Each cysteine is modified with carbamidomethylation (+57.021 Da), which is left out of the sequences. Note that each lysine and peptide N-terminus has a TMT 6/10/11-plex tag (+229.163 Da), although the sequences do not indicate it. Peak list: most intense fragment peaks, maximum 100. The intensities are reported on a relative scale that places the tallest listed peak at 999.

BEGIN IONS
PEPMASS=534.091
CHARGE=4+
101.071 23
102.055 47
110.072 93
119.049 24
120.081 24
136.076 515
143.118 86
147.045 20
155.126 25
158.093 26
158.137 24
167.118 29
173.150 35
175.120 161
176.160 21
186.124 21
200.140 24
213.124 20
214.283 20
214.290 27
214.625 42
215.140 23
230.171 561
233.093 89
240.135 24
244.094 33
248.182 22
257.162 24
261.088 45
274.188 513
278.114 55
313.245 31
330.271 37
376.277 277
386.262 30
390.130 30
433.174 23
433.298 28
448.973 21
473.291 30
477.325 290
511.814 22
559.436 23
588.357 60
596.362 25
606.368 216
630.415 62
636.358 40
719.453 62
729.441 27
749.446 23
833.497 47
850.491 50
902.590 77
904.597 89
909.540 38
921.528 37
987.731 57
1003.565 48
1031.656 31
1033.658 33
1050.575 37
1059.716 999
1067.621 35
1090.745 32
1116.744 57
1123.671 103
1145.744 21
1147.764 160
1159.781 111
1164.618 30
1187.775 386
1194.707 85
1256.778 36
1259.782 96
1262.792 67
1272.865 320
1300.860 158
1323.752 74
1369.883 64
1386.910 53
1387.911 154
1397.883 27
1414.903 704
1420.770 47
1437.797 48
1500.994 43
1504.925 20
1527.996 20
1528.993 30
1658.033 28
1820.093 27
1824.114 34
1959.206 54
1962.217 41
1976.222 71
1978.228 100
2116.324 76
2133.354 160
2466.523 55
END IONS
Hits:
* KKDQINIETK, very high
Modified residues: only the fixed ones; Elemental formula: C84[13C]16H173N19[15N]4O26; Cleavages seen: 7 of 9; Protein: Regulator of nonsense transcripts 2 (UPF2, Q9HAU5)
Fragment matches: 101.07 = Imm-Q, 102.06 = Imm-E, 230.17 = intact tag, 376.28 = y1, 477.33 = y2, 559.44 = a1, 588.36 = y3-H2O, 606.37 = y3, 719.45 = y4, 833.50 = y5, 1059.72 = b3, 1159.78 = a4, 1187.78 = b4, 1272.87 = a5, 1300.86 = b5, 1386.91 = a6, 1397.88 = b6-NH3, 1414.90 = b6, 1528.00 = b7, 1528.99 = b7 iso1, 2133.35 = precursor

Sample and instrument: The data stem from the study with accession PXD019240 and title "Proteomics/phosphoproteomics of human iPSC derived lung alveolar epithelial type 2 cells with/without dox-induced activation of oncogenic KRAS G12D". The sample under study is from Homo sapiens. Sample conditions: strain: iPSC line with NKX2-1 GFP and SFTPC tdTomato reporters; material: iPSC-derived alveolar epithelial type 2 cells; genotype: doxycycline-inducible KRAS G12D in AAVS1; extract: whole proteome; tmt mix: doxycycline vs vehicle. Proteolysis was carried out with trypsin. Instrument: Q Exactive HF-X. Charge deconvolution was applied to those fragments whose charge was readable.